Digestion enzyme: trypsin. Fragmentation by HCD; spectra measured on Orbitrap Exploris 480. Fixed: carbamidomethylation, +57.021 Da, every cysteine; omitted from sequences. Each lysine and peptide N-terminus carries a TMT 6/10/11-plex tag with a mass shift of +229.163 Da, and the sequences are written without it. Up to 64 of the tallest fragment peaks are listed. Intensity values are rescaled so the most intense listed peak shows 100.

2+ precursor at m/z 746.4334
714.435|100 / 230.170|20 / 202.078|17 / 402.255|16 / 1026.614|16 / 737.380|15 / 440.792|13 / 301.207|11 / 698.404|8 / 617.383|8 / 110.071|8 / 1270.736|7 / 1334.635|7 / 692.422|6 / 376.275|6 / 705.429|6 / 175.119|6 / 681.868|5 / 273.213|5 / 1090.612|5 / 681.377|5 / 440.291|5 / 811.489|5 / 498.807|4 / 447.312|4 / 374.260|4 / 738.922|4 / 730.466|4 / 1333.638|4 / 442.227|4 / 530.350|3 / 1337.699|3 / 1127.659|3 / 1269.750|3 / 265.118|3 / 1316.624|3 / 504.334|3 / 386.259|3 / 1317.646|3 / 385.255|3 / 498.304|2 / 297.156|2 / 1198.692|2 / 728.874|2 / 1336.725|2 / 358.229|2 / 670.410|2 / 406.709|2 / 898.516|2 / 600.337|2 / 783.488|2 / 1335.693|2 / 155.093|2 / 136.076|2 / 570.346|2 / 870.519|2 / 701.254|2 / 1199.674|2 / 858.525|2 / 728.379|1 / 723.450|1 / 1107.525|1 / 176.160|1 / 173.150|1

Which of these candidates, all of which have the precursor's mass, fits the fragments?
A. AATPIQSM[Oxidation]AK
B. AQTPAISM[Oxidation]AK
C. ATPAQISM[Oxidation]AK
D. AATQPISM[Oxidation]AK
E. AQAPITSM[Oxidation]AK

Option C. b and y ions matched in the spectrum: 7 for A, 7 for B, 10 for C, 7 for D and 6 for E.

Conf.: almost certain, 99%
Peak identities:
* 230.17 = cleaved tag
* 273.21 = a1
* 301.21 = b1
* 374.26 = a2
* 376.28 = y1
* 402.26 = b2
* 447.31 = y2
* 530.35 = y3-CH4SO
* 570.35 = b4
* 617.38 = y4-CH4SO
* 670.41 = a5
* 681.38 = y4
* 698.40 = b5
* 714.44 = precursor-CH4SO²⁺
* 730.47 = y5-CH4SO
* 783.49 = a6
* 811.49 = b6
* 858.53 = y6-CH4SO
* 870.52 = a7
* 898.52 = b7
* 1026.61 = y8-CH4SO
* 1090.61 = y8
* 1127.66 = y9-CH4SO